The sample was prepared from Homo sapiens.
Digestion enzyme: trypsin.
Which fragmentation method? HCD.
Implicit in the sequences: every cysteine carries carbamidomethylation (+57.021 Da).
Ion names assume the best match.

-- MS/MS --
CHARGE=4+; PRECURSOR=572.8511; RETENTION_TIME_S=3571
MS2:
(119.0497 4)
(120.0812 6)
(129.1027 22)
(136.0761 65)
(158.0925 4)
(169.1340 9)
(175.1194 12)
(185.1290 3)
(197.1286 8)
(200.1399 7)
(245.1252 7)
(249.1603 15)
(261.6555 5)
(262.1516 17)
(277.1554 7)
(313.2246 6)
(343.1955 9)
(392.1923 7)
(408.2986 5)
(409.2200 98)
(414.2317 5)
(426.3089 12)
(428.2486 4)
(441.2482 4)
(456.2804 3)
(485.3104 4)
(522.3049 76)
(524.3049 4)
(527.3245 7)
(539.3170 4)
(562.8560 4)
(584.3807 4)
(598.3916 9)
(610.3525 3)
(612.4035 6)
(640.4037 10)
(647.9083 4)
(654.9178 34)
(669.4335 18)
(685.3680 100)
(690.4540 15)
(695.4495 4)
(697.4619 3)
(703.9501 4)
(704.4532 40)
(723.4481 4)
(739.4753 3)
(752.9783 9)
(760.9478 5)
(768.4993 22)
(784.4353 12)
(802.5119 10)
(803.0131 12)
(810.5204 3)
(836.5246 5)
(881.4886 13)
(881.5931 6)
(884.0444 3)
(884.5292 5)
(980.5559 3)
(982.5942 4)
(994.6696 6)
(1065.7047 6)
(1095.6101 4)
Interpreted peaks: y1 +R at 175.1194, y2 +S at 262.1516, y3 +F at 409.2200, y4 +L at 522.3049, y4^2 at 261.6555, y5 +Y at 685.3680, y6 +V at 784.4353, y7 +P at 881.4886, y7^2 at 441.2482, y8 +V at 980.5559, y13^2 at 760.9478, b2 +LA at 185.1290, b3 +K at 313.2246, b4 +L at 426.3089, b6 +TA at 598.3916, b7 +A at 669.4335, b8 +V at 768.4993, b10 +LL at 994.6696, b11 +A at 1065.7047, b13^2 +KD at 654.9178, b14^2 +V at 704.4532, b15^2 +P at 752.9783, b16^2 +V at 802.5119, b17^2 +Y at 884.0444, y1-NH3 at 158.0925, y2-NH3 at 245.1252, y3-NH3 at 392.1923, b4-H2O at 408.2986, b14-H2O^2 at 695.4495, VP-CO internal at 169.1340, VP internal at 197.1286, AK internal at 200.1399, YL-CO internal at 249.1603, YL internal at 277.1554, KDV internal at 343.1955, LAKD internal at 428.2486, imm F at 120.0812, imm Y at 136.0761, b16^2+i at 803.0131
Likeliest peptide: LAKLTAAVLLAKDVPVYLFSR [confident]
Modified residues: none | Formula: C109H182N26O27 | Mass error: +3.7 ppm | Bond coverage: 16 of 20 | Source protein: Glucose 1,6-bisphosphate synthase (PGM2L1, Q6PCE3) | Species: Homo sapiens | Neutral mass: 2287.375 Da | Residues whose order the peaks leave open: L1-A2, T5-A6, K12-D13